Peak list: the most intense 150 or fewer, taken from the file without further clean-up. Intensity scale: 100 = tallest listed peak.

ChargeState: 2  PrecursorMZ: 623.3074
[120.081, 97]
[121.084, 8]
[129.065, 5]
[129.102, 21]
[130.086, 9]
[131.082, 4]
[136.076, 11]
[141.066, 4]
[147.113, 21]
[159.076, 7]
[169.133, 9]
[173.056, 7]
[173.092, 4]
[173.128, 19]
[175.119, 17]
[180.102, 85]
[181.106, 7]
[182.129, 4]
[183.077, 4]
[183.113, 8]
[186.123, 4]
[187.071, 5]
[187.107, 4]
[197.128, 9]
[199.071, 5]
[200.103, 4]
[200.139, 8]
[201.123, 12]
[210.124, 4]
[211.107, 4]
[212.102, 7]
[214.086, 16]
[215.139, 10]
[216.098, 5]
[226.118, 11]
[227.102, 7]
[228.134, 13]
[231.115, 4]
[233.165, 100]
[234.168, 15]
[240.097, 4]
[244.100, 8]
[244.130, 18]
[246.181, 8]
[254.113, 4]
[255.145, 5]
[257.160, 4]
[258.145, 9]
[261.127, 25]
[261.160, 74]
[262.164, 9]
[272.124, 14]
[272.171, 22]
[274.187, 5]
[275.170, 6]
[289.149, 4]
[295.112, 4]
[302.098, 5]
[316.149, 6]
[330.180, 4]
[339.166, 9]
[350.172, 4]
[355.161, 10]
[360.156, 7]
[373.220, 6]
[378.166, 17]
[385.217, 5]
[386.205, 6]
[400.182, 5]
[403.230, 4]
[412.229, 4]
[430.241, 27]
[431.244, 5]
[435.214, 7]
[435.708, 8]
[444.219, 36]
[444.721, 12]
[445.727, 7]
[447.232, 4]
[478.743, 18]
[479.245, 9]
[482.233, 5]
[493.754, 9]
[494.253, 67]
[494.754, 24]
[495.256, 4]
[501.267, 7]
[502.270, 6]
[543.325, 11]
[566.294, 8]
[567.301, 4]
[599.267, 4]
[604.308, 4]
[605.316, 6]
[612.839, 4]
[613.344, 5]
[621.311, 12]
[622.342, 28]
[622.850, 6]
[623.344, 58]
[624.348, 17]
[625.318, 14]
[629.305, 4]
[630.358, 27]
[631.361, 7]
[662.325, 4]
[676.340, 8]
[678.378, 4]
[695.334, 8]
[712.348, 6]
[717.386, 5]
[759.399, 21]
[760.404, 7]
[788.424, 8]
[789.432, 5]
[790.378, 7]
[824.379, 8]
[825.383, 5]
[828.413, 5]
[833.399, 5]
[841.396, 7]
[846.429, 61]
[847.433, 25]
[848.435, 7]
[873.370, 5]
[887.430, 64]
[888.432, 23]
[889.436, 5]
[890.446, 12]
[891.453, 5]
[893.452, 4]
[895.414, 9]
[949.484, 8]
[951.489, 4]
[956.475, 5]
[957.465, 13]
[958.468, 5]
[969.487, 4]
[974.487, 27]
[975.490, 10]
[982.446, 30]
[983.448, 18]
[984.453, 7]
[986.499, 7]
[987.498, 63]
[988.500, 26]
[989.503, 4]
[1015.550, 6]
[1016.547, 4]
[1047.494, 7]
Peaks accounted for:
| m/z | ion |
|---|---|
| 846.429 | y8+ |
| 974.487 | y9+ |
| 630.358 | y6+ |
| 430.241 | y4+ |
| 847.433 | y8+ iso1 |
| 272.171 | y2+ |
| 759.399 | y7+ |
| 478.743 | y9-H2O++ |
| 244.130 | a3+ |
| 175.119 | y1+ |
| 272.124 | b3+ |
| 957.465 | y9-NH3+ |
| 543.325 | y5+ |
| 975.490 | y9+ iso1 |
| 479.245 | y9-H2O++ iso1 |
| 258.145 | int(SLG) |
| 760.404 | y7+ iso1 |
| 173.056 | b2+ |
| 631.361 | y6+ iso1 |
| 848.435 | y8+ iso2 |
| 373.220 | y3+ |
| 255.145 | y2-NH3+ |
| 956.475 | y9-H2O+ |
| 828.413 | y8-H2O+ |
| 400.182 | b4+ |
| 431.244 | y4+ iso1 |
| 958.468 | y9-NH3+ iso1 |
| 412.229 | y4-H2O+ |
| 254.113 | b3-H2O+ |
Proposed peptides:
- N[Deamidated]GVQSESLGTPR, probability 0.98
Formula: C50H84N16O21
Calculated monoisotopic mass: 1244.5997 Da
Mass error: +0.4 ppm
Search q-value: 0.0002
Organism: Homo sapiens

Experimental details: Organism(s): Homo sapiens. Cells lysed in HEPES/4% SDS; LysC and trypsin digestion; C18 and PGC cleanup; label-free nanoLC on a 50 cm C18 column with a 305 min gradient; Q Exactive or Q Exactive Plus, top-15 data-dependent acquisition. Recorded for this sample: strain: SUM159; material: cancer cells; resistance: MZ1-resistant; extract: total proteome. Proteins were cut into peptides with trypsin. Ions fragmented via HCD.